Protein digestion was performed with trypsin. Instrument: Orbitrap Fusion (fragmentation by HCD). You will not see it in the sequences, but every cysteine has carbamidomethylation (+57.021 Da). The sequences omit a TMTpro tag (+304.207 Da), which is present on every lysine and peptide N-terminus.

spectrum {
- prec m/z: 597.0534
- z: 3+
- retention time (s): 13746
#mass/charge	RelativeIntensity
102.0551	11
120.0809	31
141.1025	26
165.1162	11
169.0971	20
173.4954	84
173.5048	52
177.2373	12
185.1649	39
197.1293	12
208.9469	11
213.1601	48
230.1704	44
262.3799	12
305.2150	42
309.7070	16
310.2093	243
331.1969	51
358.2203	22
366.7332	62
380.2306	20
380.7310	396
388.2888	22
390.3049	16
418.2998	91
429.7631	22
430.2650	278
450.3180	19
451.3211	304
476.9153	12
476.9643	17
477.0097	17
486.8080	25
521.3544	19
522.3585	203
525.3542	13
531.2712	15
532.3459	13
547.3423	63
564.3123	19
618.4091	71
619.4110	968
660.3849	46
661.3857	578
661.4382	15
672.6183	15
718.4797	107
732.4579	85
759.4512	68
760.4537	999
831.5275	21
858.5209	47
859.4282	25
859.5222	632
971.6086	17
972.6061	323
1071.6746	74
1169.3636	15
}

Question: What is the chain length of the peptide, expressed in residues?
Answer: 11 amino acid residues.

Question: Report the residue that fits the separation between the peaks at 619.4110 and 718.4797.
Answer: It works out to 99.0687, which fits valine (V) (residue mass 99.0684).

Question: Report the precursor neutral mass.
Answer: That works out to 1788.138 Da: (m/z − 1.00728) × 3.

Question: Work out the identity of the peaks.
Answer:
| m/z | ion |
|---|---|
| 451.3211 | y1 +K |
| 522.3585 | y2 +A |
| 619.4110 | y3 +P |
| 310.2093 | y3^2 |
| 718.4797 | y4 +V |
| 418.2998 | b1 +I |
| 547.3423 | b2 +E |
| 661.3857 | b3 +N |
| 760.4537 | b4 +V |
| 859.5222 | b5 +V |
| 972.6061 | b6 +L |
| 1071.6746 | b7 +V |
| 390.3049 | a1 |
| 732.4579 | a4 |
| 831.5275 | a5 |
| 141.1025 | internal PA-CO |
| 169.0971 | internal PA |
| 185.1649 | internal VL-CO |
| 197.1293 | internal VP |
| 213.1601 | internal VL |
| 102.0551 | immonium E |
| 305.2150 | tag ion |

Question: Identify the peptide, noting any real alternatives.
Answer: IENVVLVVPAK
P(correct): 99%

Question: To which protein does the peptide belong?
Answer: Xaa-Pro aminopeptidase 1 (Xpnpep1, Q6P1B1), residues 536 to 546.

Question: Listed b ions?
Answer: b1, b2, b3, b4, b5, b6 and b7.

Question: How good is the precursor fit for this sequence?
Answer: From the calculated m/z, 597.0529, an error of +0.8 ppm follows.